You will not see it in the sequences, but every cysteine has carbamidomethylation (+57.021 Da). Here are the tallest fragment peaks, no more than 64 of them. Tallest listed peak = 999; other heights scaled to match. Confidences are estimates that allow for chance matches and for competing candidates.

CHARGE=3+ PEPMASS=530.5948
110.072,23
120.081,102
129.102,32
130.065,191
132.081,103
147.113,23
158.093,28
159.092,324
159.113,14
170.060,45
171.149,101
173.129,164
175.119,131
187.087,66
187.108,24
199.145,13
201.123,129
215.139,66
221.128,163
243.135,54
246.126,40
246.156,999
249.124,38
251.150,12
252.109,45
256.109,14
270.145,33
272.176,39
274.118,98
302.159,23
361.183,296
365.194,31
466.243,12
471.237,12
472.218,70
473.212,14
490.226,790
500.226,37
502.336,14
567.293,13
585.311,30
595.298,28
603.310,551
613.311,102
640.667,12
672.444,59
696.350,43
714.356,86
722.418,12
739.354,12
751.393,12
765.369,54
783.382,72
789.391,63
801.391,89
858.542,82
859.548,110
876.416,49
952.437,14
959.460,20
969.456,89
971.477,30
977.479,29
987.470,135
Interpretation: TFNHLTSWLEDAR
Match probability: 0.99
Modifications: none
Calculated mass: 1588.7634 Da
Intensity explained: 76%
Source protein: Ras-related protein Rab-2B (RAB2B, Q8WUD1)
Precursor neutral mass: 1588.763 Da
Order not shown by the fragments: T1-F2, N3-H4
Fragment assignments:
imm H: 110.072
imm F: 120.081
y(1)-NH3: 158.093
imm W: 159.092
y(1): 175.119
internal-LT: 215.139
a(2): 221.128
internal-LE: 243.135
y(2): 246.156
b(2): 249.124
internal-HL: 251.150
internal-NH: 252.109
internal-SW-H2O: 256.109
internal-SW: 274.118
y(5)^2: 302.159
y(3): 361.183
internal-NHL: 365.194
internal-NHLT: 466.243
y(4)-H2O: 472.218
y(4): 490.226
b(4): 500.226
a(5): 585.311
b(5)-H2O: 595.298
y(5): 603.310
b(5): 613.311
b(6)-H2O: 696.350
b(6): 714.356
b(7)-H2O: 783.382
y(6): 789.391
b(7): 801.391
y(7): 876.416
y(8)-H2O: 959.460
b(8)-H2O: 969.456
b(8): 987.470

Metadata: The sample derives from Homo sapiens. Fragmentation method: HCD.